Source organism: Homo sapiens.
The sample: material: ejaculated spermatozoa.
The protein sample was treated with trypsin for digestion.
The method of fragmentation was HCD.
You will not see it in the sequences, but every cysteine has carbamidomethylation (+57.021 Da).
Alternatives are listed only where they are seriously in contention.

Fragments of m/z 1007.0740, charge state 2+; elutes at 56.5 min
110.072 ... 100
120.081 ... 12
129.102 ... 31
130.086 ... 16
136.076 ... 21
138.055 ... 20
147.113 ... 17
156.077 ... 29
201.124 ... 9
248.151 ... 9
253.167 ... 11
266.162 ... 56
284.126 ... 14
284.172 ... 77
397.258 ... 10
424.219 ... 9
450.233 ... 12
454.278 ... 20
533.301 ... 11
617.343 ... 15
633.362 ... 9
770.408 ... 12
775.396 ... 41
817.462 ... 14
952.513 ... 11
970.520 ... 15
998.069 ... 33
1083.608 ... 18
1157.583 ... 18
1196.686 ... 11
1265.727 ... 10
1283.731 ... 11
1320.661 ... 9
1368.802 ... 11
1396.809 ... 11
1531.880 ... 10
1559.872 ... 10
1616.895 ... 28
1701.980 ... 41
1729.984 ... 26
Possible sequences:
1) (+42.01)-LRELSELSLLSLYGIHK, 99%
Calculated monoisotopic mass: 2012.1306 Da
Intensity explained: 77%
Cleavages seen: 10 of 16
Organism: Homo sapiens
Observed mass: 2012.133 Da
Stretches of unproven order: L1-E6, L7-S8
Marked peaks: 110.072: immonium H | 129.102: y1-H2O | 130.086: y1-NH3 | 136.076: immonium Y | 147.113: y1 | 201.124: internal LS | 266.162: y2-H2O | 284.172: y2 | 397.258: y3 | 424.219: b3-NH3 | 454.278: y4 | 533.301: b9-H2O++ | 617.343: y5 | 633.362: b11-H2O++ | 770.408: b6 | 817.462: y7 | 952.513: b8-H2O | 970.520: b8 | 998.069: precursor-H2O++ | 1083.608: b9 | 1196.686: b10 | 1283.731: b11 | 1396.809: b12 | 1531.880: a13 | 1559.872: b13 | 1616.895: b14 | 1701.980: a15 | 1729.984: b15